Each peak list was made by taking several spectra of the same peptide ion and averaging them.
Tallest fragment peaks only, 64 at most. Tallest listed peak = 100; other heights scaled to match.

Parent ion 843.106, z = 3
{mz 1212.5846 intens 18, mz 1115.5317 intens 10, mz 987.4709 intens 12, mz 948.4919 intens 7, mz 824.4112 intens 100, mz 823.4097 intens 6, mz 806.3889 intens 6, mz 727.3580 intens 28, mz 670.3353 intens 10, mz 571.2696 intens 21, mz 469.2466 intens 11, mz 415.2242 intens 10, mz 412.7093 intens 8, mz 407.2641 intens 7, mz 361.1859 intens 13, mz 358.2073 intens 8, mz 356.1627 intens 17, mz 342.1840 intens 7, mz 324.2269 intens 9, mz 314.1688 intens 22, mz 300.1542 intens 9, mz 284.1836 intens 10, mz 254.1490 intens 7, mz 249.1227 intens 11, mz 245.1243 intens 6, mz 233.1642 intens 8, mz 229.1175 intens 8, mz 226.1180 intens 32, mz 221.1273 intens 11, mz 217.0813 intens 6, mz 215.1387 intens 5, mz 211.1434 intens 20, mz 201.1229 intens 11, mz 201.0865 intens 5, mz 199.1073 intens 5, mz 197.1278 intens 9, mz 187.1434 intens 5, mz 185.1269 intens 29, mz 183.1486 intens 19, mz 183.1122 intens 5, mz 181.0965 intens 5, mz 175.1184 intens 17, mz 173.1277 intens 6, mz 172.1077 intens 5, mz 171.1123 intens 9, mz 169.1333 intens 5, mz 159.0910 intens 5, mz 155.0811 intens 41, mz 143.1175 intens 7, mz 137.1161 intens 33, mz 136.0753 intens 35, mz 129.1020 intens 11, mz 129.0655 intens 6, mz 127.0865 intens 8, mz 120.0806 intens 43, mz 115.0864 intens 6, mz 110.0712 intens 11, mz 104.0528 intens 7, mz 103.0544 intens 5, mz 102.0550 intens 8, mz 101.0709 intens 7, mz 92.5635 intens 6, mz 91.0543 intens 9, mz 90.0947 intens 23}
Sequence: FK[+8.0142]MPIITFIDTPGAYPGVGAEER[+10.0083] - almost certain
Molecular formula: C104[13C]12H177N21[15N]6O33S; Calculated mass: 2526.2948 Da; Share of listed intensity explained: 71%; Cleavages seen: 11 of 22; Protein's organism: Escherichia coli; Stretches of unproven order: F1-K2, P4-T11, G13-A14, G19-E21
Peak identities: y8 (824.4112), F immonium (120.0806), int. PG (155.0811), Y immonium (136.0753), int. PGA (226.1180), y1 (185.1269), y7 (727.3580), y2 (314.1688), y5 (571.2696), int. PI (211.1434), int. PI-CO (183.1486), y12 (1212.5846), y9 (987.4709), int. ID-CO (201.1229), int. TF-CO (221.1273), int. TF (249.1227), y6 (670.3353), y11 (1115.5317), b3 (415.2242), b2 (284.1836), int. TP-CO (171.1123), int. PII (324.2269), int. IT-H2O (197.1278), E immonium (102.0550), int. PG-CO (127.0865), y8^2+ (412.7093), int. ID (229.1175), int. MPI (342.1840), int. GA-CO (101.0709), int. PGV (254.1490), M immonium (104.0528), int. DT (217.0813), int. GA (129.0655), int. TP-H2O (181.0965), int. IT (215.1387), int. IT-CO (187.1434), int. TP (199.1073), int. AE (201.0865)

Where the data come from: The sample was prepared from Escherichia coli. Precursor fragmentation: HCD.